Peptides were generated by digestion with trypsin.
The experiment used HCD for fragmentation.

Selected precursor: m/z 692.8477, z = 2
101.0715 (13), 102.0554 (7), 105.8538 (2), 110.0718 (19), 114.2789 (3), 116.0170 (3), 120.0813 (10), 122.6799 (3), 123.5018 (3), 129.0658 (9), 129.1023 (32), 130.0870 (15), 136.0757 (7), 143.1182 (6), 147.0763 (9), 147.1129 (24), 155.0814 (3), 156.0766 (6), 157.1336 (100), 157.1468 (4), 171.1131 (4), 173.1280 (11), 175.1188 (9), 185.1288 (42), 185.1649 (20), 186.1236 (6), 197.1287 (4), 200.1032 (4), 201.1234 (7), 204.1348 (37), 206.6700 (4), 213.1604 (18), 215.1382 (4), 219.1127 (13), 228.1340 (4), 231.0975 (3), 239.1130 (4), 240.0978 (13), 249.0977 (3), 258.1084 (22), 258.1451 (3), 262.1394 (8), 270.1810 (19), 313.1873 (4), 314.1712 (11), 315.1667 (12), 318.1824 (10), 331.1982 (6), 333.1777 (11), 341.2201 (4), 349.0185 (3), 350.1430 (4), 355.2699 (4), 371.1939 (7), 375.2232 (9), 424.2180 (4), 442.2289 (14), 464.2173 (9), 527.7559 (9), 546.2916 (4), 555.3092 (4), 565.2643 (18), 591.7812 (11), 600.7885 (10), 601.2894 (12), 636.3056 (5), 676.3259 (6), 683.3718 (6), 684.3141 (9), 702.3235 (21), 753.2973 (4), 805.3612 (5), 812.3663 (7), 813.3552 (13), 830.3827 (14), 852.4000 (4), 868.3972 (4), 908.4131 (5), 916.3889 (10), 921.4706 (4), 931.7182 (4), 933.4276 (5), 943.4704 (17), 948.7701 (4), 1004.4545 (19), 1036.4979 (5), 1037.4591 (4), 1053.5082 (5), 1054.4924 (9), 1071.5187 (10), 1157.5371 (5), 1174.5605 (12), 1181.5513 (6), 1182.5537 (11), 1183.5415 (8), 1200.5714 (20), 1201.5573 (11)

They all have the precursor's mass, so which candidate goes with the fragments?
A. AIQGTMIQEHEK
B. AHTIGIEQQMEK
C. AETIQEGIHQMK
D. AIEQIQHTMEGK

Answer: D (AIEQIQHTMEGK).

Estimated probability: 0.99
Peaks accounted for: 157.13: a2, 185.13: b2, 204.13: y2, 129.10: y1-18, 147.11: y1, 258.11: int. EQ, 702.32: y6, 1200.57: y10, 110.07: immonium H, 565.26: y5, 943.47: y8, 130.09: y1-17, 830.38: y7, 442.23: b4, 240.10: int. EQ-18, 813.36: y7-17, 101.07: immonium Q, 601.29: y10^2 iso1, 315.17: y3-18, 333.18: y3, 1182.55: y10-18, 591.78: y10-18^2, 314.17: b3, 600.79: y10^2, 1071.52: y9, 1054.49: y9-17, 684.31: y6-18, 464.22: y4, 527.76: y9-17^2, 1183.54: y10-17, 102.06: immonium E, 812.37: y7-18, 371.19: int. IEQ, 186.12: y2-18, 683.37: b6, 1181.55: b10, 1053.51: y9-18, 921.47: b8, 239.11: int. HT, 555.31: b5, 424.22: b4-18